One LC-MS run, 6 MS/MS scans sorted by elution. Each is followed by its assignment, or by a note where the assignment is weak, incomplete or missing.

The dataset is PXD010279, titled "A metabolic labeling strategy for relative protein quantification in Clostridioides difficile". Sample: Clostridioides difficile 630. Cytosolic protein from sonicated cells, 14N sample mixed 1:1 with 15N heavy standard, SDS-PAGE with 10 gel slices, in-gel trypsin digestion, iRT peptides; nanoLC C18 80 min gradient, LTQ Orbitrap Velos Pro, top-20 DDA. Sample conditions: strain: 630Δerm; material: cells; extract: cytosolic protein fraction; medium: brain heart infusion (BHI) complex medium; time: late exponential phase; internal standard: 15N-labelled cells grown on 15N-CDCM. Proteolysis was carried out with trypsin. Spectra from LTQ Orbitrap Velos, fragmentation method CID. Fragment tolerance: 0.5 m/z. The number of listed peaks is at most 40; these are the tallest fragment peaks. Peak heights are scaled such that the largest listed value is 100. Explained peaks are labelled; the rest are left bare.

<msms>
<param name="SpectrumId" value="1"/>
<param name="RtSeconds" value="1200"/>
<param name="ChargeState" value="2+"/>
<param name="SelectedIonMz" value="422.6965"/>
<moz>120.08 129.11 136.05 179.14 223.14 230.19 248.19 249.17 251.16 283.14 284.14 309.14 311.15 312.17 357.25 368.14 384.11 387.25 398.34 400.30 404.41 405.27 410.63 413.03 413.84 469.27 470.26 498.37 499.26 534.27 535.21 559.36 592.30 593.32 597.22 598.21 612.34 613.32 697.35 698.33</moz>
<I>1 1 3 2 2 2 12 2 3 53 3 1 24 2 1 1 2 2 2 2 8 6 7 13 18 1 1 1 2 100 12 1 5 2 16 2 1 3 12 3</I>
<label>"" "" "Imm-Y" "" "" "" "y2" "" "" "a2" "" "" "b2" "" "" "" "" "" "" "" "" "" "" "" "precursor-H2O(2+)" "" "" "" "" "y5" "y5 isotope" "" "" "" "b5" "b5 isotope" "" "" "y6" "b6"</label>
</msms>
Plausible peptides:
#1 FYGNDTK (very likely, 85%)
Neutral mass: 843.378 Da | Residues the ladder does not order: G3-D5

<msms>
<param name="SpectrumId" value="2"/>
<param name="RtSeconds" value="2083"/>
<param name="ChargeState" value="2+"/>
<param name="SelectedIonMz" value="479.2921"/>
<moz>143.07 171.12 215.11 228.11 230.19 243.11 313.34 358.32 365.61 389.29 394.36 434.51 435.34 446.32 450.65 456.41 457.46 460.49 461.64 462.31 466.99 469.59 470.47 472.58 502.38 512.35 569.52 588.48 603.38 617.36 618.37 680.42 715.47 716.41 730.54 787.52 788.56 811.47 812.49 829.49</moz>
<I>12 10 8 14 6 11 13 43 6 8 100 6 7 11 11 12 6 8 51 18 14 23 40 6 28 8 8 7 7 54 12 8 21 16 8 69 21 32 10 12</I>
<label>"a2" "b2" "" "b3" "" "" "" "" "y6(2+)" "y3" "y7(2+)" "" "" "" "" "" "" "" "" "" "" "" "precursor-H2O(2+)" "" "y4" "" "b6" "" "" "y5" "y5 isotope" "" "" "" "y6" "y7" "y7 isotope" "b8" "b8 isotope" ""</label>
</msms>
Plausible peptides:
#1 GLGLDINKK (very likely, 95%)
Neutral mass: 956.570 Da | Residues the ladder does not order: G1-L2, N7-K8

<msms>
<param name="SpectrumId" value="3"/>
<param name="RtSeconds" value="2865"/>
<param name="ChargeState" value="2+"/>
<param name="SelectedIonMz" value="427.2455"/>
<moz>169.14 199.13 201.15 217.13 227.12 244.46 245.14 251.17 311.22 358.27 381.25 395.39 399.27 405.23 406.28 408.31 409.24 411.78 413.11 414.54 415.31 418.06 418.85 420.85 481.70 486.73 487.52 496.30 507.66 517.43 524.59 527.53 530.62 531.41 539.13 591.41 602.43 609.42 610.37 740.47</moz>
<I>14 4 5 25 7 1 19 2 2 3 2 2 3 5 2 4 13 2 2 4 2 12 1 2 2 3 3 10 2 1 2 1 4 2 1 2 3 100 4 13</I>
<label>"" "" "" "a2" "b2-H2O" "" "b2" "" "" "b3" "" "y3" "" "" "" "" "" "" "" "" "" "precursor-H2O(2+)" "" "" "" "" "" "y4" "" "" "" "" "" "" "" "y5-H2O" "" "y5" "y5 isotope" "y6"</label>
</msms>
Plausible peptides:
#1 IMLTFTK (likely, 70%)
Neutral mass: 852.476 Da

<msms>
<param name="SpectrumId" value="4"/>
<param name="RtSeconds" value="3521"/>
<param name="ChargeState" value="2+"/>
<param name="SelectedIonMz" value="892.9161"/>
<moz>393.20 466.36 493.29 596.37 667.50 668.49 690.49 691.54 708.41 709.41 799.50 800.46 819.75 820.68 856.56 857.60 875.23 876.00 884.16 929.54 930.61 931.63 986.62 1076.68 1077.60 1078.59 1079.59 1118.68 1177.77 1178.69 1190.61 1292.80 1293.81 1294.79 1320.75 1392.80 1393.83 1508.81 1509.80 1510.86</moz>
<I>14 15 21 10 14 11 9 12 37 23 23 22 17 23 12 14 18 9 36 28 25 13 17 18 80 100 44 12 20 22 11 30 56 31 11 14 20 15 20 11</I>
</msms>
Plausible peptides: not identified
Neutral mass: 1783.818 Da

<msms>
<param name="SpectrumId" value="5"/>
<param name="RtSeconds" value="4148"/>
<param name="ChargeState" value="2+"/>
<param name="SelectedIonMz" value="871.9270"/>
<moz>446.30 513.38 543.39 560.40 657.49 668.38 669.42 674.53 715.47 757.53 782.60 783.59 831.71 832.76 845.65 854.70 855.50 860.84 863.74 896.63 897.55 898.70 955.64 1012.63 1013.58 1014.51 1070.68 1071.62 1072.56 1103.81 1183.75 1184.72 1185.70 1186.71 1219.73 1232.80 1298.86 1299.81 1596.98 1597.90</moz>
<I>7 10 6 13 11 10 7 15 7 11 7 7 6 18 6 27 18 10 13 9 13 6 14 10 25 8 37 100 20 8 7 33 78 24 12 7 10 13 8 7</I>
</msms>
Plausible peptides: no reliable match
Neutral mass: 1741.839 Da

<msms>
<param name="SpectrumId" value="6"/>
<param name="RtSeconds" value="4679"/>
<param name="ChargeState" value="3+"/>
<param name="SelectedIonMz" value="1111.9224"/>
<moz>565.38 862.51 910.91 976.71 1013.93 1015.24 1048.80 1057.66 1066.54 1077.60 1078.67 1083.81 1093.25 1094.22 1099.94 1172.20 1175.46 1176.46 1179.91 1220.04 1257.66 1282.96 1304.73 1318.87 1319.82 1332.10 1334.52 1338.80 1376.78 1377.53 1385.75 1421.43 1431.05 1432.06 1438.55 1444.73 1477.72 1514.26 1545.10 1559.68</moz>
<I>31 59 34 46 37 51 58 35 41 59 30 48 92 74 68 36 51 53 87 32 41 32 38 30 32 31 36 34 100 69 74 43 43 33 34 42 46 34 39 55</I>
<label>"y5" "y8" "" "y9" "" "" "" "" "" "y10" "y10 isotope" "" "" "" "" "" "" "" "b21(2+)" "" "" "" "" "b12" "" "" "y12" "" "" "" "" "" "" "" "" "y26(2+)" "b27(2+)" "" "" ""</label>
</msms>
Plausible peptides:
#1 LYGIGESNLELEILDIINEQTNPTVALYAK (very likely, 90%)
Neutral mass: 3332.745 Da | Residues the ladder does not order: L1-I4, G5-E12, I13-N18, E19-Q20, P23-V25, A26-L27, Y28-K30